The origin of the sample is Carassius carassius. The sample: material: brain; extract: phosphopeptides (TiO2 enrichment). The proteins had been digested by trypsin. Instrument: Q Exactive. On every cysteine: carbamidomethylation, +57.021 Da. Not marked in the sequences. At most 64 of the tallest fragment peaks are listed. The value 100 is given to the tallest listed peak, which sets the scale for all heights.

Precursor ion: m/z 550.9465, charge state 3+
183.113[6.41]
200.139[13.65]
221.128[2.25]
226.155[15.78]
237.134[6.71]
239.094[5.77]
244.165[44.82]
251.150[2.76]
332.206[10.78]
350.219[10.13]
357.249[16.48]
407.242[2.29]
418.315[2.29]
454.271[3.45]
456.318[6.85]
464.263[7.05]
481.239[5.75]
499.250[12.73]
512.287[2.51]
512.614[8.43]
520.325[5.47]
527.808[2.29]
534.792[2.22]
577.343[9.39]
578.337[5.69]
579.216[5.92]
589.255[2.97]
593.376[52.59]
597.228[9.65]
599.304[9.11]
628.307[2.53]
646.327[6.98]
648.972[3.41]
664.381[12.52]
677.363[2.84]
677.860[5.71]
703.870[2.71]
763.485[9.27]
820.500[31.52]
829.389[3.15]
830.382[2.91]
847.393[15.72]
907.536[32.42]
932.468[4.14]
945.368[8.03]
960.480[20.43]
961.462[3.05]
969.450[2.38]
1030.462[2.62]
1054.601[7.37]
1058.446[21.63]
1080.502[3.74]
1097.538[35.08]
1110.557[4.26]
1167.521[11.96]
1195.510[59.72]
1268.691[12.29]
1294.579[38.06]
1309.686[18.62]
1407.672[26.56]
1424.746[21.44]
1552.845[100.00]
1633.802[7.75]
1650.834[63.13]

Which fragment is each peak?
183.113 b2-NH3, 200.139 b2, 226.155 y2-H2O, 237.134 internal HV, 244.165 y2, 251.150 internal IH, 350.219 internal IHV, 357.249 y3, 407.242 internal GIHV, 454.271 y9++, 456.318 y4, 499.250 b5-H3PO4, 527.808 y10++, 578.337 y11++, 579.216 b5-H2O, 589.255 b11-H2O++, 593.376 y5, 597.228 b5, 646.327 b6-H3PO4, 677.363 y13-H3PO4++, 703.870 b14-H3PO4++, 763.485 y7, 820.500 y8, 847.393 b9-H3PO4, 907.536 y9, 945.368 b9, 960.480 b10-H3PO4, 1030.462 a10, 1054.601 y10, 1058.446 b10, 1097.538 b11-H3PO4, 1167.521 a11, 1195.510 b11, 1294.579 b12, 1309.686 b13-H3PO4, 1407.672 b13, 1424.746 y14-H3PO4

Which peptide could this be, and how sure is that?
KAS(+79.97)ETFSGGIHVLPK [very strong]

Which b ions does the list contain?
b2, b5, b9, b10, b11, b12 and b13.

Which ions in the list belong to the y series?
y2, y3, y4, y5, y7, y8, y9, y10 and y11.

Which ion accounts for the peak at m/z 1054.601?
m/z 1054.601 is y10: the last 10 residues (FSGGIHVLPK), charge 1+.

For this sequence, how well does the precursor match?
Calculated m/z 550.9466 implies an error of -0.1 ppm.